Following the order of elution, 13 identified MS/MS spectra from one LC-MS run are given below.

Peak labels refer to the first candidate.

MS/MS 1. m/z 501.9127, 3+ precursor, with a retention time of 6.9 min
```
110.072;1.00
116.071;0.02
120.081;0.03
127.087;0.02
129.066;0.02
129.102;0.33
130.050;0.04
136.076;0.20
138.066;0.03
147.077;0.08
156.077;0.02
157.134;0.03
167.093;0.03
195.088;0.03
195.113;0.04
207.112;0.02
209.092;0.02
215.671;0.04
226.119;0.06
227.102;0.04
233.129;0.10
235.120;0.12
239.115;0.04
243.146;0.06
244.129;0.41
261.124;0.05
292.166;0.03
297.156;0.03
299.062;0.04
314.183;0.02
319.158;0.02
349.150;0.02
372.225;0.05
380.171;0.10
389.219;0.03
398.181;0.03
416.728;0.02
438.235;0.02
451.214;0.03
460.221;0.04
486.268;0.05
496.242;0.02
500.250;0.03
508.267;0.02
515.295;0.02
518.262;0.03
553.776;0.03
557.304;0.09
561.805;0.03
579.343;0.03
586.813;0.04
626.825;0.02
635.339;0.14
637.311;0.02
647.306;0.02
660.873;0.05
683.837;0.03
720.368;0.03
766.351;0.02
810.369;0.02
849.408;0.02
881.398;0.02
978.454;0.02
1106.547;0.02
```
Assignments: y1 +Q = 147.077; y2 +P = 244.129; y3 +K = 372.225; y4 +N = 486.268; y5 +A = 557.304; y6 +Y = 720.368; y7 +E = 849.408; y8 +E = 978.454; y9 +K = 1106.547; y9^2+ = 553.776; y11^2+ +PY = 683.837; b2 +HP = 235.120; b3 +Y = 398.181; y1-H2O = 129.066; y1-NH3 = 130.050; y2-H2O = 226.119; y2-NH3 = 227.102; b3-H2O = 380.171; b4-H2O = 508.267; b5-H2O = 637.311; b5-H2O^2+ = 319.158; b6-H2O = 766.351; prec-NH3^3+ = 496.242; PY-CO internal = 233.129; NK internal = 243.146; PY internal = 261.124; YK internal = 292.166; ANK internal = 314.183; YAN internal = 349.150; PYK internal = 389.219; PYKE internal = 518.262; PYKEE internal = 647.306; PYKEEY internal = 810.369; imm H = 110.072; imm Y = 136.076
Rank 1: HPYKEEYANKPQ [0.99]
Formula: C68H98N18O21
Share of listed intensity explained: 70%
Bond coverage: 11 of 11

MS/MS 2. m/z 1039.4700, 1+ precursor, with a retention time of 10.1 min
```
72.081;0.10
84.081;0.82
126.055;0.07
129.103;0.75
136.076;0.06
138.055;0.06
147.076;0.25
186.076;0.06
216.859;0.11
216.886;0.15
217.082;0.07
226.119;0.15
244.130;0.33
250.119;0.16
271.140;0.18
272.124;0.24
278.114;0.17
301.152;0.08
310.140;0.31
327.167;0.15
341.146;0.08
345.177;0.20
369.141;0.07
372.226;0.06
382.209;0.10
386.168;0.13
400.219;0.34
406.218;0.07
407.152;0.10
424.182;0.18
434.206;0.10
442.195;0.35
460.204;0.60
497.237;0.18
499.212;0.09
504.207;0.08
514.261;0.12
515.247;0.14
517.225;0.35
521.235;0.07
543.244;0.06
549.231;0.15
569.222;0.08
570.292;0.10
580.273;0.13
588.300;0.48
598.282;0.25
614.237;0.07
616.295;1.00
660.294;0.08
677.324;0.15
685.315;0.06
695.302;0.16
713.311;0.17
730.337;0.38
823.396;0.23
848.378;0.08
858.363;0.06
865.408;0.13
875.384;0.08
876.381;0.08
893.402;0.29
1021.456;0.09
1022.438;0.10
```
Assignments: y1 +Q = 147.076; y2 +Y = 310.140; y3 +N = 424.182; y5 +GV = 580.273; y6 +D = 695.302; y7 +K = 823.396; b2 +TD = 217.082; b3 +K = 345.177; b4 +D = 460.204; b5 +G = 517.225; b6 +V = 616.295; b7 +N = 730.337; b8 +Y = 893.402; b4-H2O = 442.195; b5-H2O = 499.212; b6-H2O = 598.282; b7-NH3 = 713.311; b8-H2O = 875.384; b8-NH3 = 876.381; a6 = 588.300; a8 = 865.408; prec-H2O = 1021.456; prec-NH3 = 1022.438; DK internal = 244.130; NY-CO internal = 250.119; GVN internal = 271.140; DGV internal = 272.124; NY internal = 278.114; KDG internal = 301.152; DGVN internal = 386.168; KDGV internal = 400.219; GVNY internal = 434.206; imm V = 72.081; imm K-NH3 = 84.081; imm Y = 136.076
Rank 1: TDKDGVNYQ [0.99]
Formula: C43H66N12O18
Share of listed intensity explained: 72%
Bond coverage: 7 of 8
Protein's organism: Hermetia illucens

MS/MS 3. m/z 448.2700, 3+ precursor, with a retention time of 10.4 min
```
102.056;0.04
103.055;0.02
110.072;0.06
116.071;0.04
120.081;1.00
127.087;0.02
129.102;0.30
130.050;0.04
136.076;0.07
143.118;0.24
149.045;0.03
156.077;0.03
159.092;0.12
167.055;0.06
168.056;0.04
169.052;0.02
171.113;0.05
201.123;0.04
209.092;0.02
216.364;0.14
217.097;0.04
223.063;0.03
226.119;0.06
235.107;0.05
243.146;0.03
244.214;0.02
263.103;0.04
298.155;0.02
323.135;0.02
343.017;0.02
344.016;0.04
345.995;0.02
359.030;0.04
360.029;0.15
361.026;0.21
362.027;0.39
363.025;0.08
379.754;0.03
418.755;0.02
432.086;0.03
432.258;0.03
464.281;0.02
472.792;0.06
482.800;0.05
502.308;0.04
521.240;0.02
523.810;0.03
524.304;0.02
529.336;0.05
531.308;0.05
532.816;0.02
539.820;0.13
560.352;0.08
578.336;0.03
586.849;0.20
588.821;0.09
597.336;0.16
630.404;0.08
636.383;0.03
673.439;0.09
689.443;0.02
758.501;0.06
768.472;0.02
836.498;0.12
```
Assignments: y4 = 502.308; y5 +K = 630.404; y6 +K = 758.501; y6^2+ = 379.754; y7^2+ +W = 472.792; y8^2+ +L = 529.336; y9^2+ +D = 586.849; y10^2+ +V = 636.383; b2 +AV = 171.113; y1-NH3 = 130.050; y4-NH3^2+ = 243.146; y7-NH3^2+ = 464.281; y9-NH3^2+ = 578.336; a2 = 143.118; imm W = 159.092
Rank 1: AVDLWKKKRAQ [0.99]
Formula: C61H103N19O15
Share of listed intensity explained: 21%
Bond coverage: 7 of 10

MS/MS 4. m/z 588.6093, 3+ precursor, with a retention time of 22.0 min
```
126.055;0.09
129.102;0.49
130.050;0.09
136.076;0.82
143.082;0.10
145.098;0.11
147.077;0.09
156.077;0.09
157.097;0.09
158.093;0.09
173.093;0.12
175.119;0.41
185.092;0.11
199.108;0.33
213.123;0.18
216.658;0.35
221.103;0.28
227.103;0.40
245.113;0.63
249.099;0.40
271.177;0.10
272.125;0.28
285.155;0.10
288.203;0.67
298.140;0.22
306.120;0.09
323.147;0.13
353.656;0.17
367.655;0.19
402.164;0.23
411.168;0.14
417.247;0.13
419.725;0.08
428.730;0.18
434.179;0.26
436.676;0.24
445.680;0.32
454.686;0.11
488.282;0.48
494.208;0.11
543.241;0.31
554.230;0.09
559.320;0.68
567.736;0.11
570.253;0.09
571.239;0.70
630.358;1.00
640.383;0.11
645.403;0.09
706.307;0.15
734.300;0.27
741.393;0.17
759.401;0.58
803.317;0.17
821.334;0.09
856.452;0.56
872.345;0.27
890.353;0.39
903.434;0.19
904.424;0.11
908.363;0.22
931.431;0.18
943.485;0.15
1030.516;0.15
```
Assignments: y1 +R = 175.119; y2 +I = 288.203; y3 +E = 417.247; y4 +A = 488.282; y5 +A = 559.320; y6 +A = 630.358; y7 +E = 759.401; y8 +P = 856.452; y8^2+ = 428.730; y9 +S = 943.485; y10 +S = 1030.516; b2 +[Gln->pyro-Glu]-QH = 249.099; b3 +G = 306.120; b4 +Q = 434.179; b5 +H = 571.239; b6 +Y = 734.300; b6^2+ = 367.655; b7 +S = 821.334; b7^2+ = 411.168; b8 +S = 908.363; b8^2+ = 454.686; b10^2+ +PE = 567.736; y1-NH3 = 158.093; y2-NH3 = 271.177; y7-H2O = 741.393; y8-H2O^2+ = 419.725; b7-H2O = 803.317; b7-H2O^2+ = 402.164; b8-H2O = 890.353; b8-H2O^2+ = 445.680; b9-H2O^2+ = 494.208; a2 = 221.103; a5 = 543.241; a6 = 706.307; AA internal = 143.082; SP-CO internal = 157.097; SP internal = 185.092; PE-CO internal = 199.108; PE internal = 227.103; SSP internal = 272.125; PEA internal = 298.140; HGQ internal = 323.147; imm Y = 136.076
Rank 1: [Gln->pyro-Glu]-QHGQHYSSPEAAAEIR [0.99]
Formula: C75H110N24O26
Share of listed intensity explained: 76%
Bond coverage: 14 of 15

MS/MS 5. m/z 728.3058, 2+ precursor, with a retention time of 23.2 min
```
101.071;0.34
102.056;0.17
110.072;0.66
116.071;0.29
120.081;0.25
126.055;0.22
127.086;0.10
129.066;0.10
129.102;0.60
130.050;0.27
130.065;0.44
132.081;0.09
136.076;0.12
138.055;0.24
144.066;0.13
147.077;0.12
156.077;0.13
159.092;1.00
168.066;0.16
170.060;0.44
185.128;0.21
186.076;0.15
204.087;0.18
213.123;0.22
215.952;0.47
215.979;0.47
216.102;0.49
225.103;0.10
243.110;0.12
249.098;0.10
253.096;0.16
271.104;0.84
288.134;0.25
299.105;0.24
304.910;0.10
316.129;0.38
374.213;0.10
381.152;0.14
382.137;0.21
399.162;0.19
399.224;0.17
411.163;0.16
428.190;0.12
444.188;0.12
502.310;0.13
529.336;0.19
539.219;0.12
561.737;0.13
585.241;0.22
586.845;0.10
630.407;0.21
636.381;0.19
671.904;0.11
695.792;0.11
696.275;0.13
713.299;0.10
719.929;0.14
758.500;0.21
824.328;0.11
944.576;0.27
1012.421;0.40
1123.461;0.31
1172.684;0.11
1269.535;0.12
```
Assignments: y2 +HD = 271.104; y3 +Q = 399.162; y4 +W = 585.241; y5 +Q = 713.299; y8 +GNQ = 1012.421; y10 +EQ = 1269.535; b2 +WE = 316.129; b3 +Q = 444.188; y2-H2O = 253.096; y3-H2O = 381.152; y3-NH3 = 382.137; y5-NH3 = 696.275; y6-NH3 = 824.328; y9-NH3 = 1123.461; y9-H2O^2+ = 561.737; a2 = 288.134; QGNQ internal = 428.190; imm Q = 101.071; imm E = 102.056; imm H = 110.072; imm W = 159.092
Rank 1: WEQGNQQWQHD [0.99]
Formula: C63H82N20O21
Share of listed intensity explained: 41%
Bond coverage: 7 of 10
Protein's organism: Hermetia illucens

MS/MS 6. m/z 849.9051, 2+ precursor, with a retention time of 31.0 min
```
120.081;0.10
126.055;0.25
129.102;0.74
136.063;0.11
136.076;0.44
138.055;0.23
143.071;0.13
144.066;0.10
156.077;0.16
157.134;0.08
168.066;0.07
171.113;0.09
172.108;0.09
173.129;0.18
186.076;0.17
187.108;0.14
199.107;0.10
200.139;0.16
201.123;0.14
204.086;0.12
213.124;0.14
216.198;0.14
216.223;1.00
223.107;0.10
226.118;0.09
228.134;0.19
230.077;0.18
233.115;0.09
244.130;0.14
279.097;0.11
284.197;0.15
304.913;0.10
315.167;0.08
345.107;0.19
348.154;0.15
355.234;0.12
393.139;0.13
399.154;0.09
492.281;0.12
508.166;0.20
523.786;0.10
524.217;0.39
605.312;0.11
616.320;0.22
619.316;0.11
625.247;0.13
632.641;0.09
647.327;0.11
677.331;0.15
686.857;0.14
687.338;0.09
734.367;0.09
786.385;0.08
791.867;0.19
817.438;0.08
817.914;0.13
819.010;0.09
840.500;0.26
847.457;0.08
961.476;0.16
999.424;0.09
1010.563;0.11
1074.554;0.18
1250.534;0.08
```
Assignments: y2 +DV = 233.115; y5 +YDN = 625.247; b2 +KD = 244.130; b5 +QM[Oxidation]K = 647.327; b8 +SIN = 961.476; b9 +I = 1074.554; b10^2+ +Y = 619.316; b2-H2O = 226.118; b9-CH4SO = 1010.563; imm Y = 136.076
Rank 1: KDQM[Oxidation]KSINIYDNDV [0.90]
Formula: C71H115N19O27S
Share of listed intensity explained: 15%
Bond coverage: 6 of 13
Protein's organism: Hermetia illucens

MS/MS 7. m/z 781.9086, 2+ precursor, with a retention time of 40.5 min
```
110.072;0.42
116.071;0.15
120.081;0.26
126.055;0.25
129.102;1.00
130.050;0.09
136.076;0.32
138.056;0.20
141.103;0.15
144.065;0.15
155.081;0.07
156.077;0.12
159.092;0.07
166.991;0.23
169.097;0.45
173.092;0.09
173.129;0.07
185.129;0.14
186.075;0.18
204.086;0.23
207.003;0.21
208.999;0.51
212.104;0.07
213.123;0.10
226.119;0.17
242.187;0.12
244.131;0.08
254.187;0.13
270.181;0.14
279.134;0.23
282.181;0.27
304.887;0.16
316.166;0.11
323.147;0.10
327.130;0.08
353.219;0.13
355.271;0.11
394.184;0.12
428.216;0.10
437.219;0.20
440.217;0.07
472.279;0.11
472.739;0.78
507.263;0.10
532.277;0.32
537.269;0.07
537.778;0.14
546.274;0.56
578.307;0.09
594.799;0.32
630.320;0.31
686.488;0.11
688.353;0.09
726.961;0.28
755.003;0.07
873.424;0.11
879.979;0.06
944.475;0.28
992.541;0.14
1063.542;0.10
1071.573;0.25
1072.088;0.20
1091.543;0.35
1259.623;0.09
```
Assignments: y5 = 472.279; b3 +NAH = 323.147; b4 +A = 394.184; b5 +I = 507.263; b6 +A = 578.307; b9 +HSA = 873.424; b9^2+ = 437.219; b10 +A = 944.475; b10^2+ = 472.739; b11 +F = 1091.543; b11^2+ = 546.274; b12^2+ +P = 594.799; b13 +A = 1259.623; b13^2+ = 630.320; y2-H2O = 173.092; b9-H2O^2+ = 428.216; b11-H2O^2+ = 537.269; a11 = 1063.542; PAI internal = 282.181; AFP internal = 316.166; PAIA internal = 353.219; imm H = 110.072; imm F = 120.081
Rank 1: NAHAIAHSAAFPAIAT [0.99]
Formula: C70H107N21O20
Share of listed intensity explained: 40%
Bond coverage: 9 of 15
Protein's organism: Hermetia illucens

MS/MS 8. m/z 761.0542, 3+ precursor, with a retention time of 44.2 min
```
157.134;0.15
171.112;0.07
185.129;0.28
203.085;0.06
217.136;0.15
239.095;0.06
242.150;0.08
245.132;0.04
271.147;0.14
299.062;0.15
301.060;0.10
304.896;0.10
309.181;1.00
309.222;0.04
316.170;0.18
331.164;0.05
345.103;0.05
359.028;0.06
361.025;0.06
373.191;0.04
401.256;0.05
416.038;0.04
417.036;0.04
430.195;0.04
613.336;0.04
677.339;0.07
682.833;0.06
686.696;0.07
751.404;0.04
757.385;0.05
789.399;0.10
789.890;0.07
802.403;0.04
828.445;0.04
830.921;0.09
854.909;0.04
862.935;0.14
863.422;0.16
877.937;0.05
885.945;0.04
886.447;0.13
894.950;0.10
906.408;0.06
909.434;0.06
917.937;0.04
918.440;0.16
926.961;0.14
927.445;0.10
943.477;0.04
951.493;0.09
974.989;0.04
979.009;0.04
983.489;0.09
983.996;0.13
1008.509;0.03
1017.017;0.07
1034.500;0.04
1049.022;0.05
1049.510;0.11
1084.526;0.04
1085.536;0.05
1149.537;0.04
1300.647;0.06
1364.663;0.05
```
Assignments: y5 = 677.339; y7 +ND = 906.408; y8 +K = 1034.500; y9 +D = 1149.537; y11 +SK = 1364.663; y11^2+ = 682.833; y13^2+ +NV = 789.399; y14^2+ +F = 862.935; y15^2+ +Q = 926.961; y16^2+ +I = 983.489; y17^2+ +M = 1049.022; y18^2+ +A = 1084.526; b2 +LA = 185.129; b3 +M = 316.170; y9-CH4SO = 1085.536; y13-CH4SO^2+ = 757.385; y14-CH4SO^2+ = 830.921; y15-CH4SO^2+ = 894.950; y15-H2O^2+ = 917.937; y15-NH3^2+ = 918.440; y16-CH4SO^2+ = 951.493; y16-NH3^2+ = 974.989; y17-CH4SO^2+ = 1017.017; a2 = 157.134; SKD internal = 331.164; MIQ internal = 373.191; y16^2+ M+1 = 983.996
Rank 1: LAMIQFNVSKDKNDNLQRM[Oxidation] [0.99]
Formula: C96H161N29O31S2
Share of listed intensity explained: 41%
Bond coverage: 11 of 18
Protein's organism: Hermetia illucens

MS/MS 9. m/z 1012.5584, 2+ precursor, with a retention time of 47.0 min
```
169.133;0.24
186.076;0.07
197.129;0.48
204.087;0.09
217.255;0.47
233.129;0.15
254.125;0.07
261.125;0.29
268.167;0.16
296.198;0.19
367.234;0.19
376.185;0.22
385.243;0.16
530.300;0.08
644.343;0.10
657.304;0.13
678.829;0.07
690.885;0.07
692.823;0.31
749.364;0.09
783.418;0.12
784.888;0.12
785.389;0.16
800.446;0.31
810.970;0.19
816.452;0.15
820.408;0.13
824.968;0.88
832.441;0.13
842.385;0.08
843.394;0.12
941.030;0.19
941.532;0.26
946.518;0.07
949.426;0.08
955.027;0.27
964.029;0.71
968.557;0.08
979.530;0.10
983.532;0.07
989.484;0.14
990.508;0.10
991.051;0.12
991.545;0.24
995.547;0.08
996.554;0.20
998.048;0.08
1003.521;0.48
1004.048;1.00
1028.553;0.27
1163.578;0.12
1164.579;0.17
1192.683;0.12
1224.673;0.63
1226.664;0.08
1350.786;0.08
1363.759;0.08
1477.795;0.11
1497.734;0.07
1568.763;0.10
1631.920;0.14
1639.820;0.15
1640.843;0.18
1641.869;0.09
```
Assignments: y3 +PYP = 376.185; y7 = 832.441; y9 +PV = 1028.553; y11 +PV = 1224.673; y12^2+ +R = 690.885; b2 +VP = 197.129; b3 +V = 296.198; b4 +A = 367.234; b5 +Y = 530.300; b6 +N = 644.343; b7 +R = 800.446; b9 +PV = 996.554; b11 +PV = 1192.683; b15^2+ = 824.968; b17^2+ +PY = 955.027; y2-H2O = 261.125; y12-NH3 = 1363.759; y13-NH3 = 1477.795; y14-NH3 = 1640.843; b7-NH3 = 783.418; b9-NH3 = 979.530; b15-NH3 = 1631.920; b15-NH3^2+ = 816.452; b17-NH3^2+ = 946.518; a2 = 169.133; prec-NH3^2+ = 1004.048; PVA internal = 268.167
Rank 1: VPVAYNRPVPVSVNRPYP [0.99]
Formula: C94H146N26O24
Share of listed intensity explained: 54%
Bond coverage: 10 of 17
Protein's organism: Hermetia illucens

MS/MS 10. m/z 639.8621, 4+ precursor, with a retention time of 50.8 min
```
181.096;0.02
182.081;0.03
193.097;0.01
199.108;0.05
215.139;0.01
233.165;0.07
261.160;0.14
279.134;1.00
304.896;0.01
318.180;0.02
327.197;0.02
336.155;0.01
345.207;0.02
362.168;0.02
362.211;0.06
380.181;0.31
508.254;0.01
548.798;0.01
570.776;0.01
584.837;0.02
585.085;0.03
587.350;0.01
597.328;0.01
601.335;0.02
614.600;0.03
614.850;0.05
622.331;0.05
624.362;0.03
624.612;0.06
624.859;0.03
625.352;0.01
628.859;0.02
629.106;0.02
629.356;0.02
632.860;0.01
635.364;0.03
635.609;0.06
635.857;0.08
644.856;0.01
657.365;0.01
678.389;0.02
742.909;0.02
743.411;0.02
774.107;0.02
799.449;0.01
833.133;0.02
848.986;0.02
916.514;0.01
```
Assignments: y5 = 587.350; y8 +ELS = 916.514; y12^2+ = 678.389; y14^2+ +IE = 799.449; y15^2+ +V = 848.986; b4 = 508.254; b10^2+ = 601.335; b11^2+ +S = 644.856; b13^2+ +PV = 742.909; b17^3+ = 657.365; b11-H2O^2+ = 635.857; prec-H2O^4+ = 635.364; prec-NH3^4+ = 635.609; b13^2+ M+1 = 743.411
Rank 1: RTYSPVRVIESPVRELSPIRTT [0.90]
Formula: C112H190N34O34
Share of listed intensity explained: 13%
Bond coverage: 8 of 21
Protein's organism: Hermetia illucens

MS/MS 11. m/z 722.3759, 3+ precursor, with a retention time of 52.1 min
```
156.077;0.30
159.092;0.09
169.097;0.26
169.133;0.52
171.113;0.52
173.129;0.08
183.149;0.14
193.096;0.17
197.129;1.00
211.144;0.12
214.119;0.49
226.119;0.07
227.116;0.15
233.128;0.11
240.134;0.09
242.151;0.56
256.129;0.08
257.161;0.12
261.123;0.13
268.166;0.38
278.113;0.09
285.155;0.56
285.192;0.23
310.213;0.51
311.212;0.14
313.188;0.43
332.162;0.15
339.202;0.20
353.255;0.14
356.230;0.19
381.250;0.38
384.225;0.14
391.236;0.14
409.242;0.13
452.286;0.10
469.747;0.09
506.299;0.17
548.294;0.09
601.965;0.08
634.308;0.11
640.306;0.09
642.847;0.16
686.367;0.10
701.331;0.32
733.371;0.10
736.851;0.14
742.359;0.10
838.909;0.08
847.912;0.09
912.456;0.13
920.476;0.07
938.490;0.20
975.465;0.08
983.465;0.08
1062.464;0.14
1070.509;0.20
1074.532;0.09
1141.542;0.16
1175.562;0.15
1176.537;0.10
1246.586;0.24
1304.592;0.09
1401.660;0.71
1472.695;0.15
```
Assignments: y1 +H = 156.077; y2 +A = 227.116; y5 +HAI = 548.294; y7 +NA = 733.371; y9 +SY = 983.465; y10 +S = 1070.509; y11 +A = 1141.542; y12 +Y = 1304.592; y13 +P = 1401.660; y13^2+ = 701.331; y14 +A = 1472.695; y14^2+ = 736.851; b2 +VA = 171.113; b3 +A = 242.151; b4 +A = 313.188; b5 +A = 384.225; a4 = 285.192; a5 = 356.230; AAA internal = 214.119; AAP internal = 240.134; APV internal = 268.166; AAAA internal = 285.155; PVI internal = 310.213; APY internal = 332.162; AAPV internal = 339.202; APVI internal = 381.250
Rank 1: VAAAAPVIAPYASSYNAHAIAH [0.99]
Formula: C99H149N27O28
Share of listed intensity explained: 55%
Bond coverage: 14 of 21
Protein's organism: Hermetia illucens

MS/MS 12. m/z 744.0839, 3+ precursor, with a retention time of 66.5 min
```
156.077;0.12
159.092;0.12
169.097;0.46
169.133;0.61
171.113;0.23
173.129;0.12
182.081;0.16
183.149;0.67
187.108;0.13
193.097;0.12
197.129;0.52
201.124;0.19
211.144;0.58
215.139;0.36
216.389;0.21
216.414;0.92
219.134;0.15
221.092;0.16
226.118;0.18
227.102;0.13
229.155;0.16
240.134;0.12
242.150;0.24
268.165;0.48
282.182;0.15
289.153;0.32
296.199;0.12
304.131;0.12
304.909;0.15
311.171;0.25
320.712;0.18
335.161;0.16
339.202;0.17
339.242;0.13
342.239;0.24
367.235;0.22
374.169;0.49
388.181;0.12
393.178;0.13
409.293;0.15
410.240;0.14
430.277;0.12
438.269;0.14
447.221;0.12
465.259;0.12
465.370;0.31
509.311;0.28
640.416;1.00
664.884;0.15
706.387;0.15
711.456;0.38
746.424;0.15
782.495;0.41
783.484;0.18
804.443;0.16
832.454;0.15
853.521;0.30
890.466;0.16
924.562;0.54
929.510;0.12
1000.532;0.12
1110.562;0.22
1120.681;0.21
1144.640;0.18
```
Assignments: y4 = 430.277; y6 +PI = 640.416; y6^2+ = 320.712; y7 +A = 711.456; y8 +A = 782.495; y9 +A = 853.521; y10 +A = 924.562; y12 +PV = 1120.681; b4 = 388.181; b10 = 1110.562; a3 = 289.153; AAP internal = 240.134; VAA internal = 242.150; PVA internal = 268.165; API internal = 282.182; AAAP internal = 311.171; PVAA internal = 339.202; PVAAA internal = 410.240
Rank 1: TTNAFQKFATPVAAAAPIIAAR [0.90]
Formula: C102H164N28O28
Share of listed intensity explained: 33%
Bond coverage: 8 of 21
Protein's organism: Hermetia illucens

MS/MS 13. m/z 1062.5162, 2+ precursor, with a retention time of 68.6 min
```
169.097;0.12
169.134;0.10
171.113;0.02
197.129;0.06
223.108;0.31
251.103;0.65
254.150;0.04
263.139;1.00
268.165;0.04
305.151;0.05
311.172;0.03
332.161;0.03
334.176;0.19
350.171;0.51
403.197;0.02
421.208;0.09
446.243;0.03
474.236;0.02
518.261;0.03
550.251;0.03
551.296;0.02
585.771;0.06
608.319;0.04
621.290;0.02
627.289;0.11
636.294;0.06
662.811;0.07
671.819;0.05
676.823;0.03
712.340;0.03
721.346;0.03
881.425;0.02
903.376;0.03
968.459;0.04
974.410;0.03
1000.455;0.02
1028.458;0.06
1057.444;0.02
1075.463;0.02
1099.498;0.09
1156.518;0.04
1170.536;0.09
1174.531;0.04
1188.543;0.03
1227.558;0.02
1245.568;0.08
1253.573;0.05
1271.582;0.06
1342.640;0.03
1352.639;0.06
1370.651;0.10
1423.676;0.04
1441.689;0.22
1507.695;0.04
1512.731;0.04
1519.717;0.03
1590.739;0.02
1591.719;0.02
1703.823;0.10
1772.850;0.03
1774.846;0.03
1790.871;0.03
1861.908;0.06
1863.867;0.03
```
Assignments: y2 +PF = 263.139; y3 +A = 334.176; y15 = 1507.695; y17 +PV = 1703.823; y18 +A = 1774.846; b2 +SY = 251.103; b3 +V = 350.171; b4 +A = 421.208; b5 +P = 518.261; b16 = 1590.739; b18 +TV = 1790.871; b19 +A = 1861.908; b3-H2O = 332.161; b4-H2O = 403.197; b18-H2O = 1772.850; a2 = 223.108; AP internal = 169.097; PV-CO internal = 169.134; VA internal = 171.113; PV internal = 197.129; PVG internal = 254.150; VAP internal = 268.165; PVGG internal = 311.172; PVGGY internal = 474.236
Rank 1: SYVAPVGGYSSWGHAATVAPF [0.90]
Formula: C100H138N24O28
Share of listed intensity explained: 65%
Bond coverage: 8 of 20
Protein's organism: Hermetia illucens

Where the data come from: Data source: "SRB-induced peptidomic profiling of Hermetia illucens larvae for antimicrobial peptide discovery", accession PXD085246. Organism of origin: Hermetia illucens. Conditions of this sample: material: whole larvae; time: fifth-instar larvae, 24 h after challenge; treatment: untreated control; extract: 8 M urea lysate, ultrafiltration filtrate (peptides). Which protease was used? None; the peptides were measured undigested. Acquired on Q Exactive HF-X with HCD.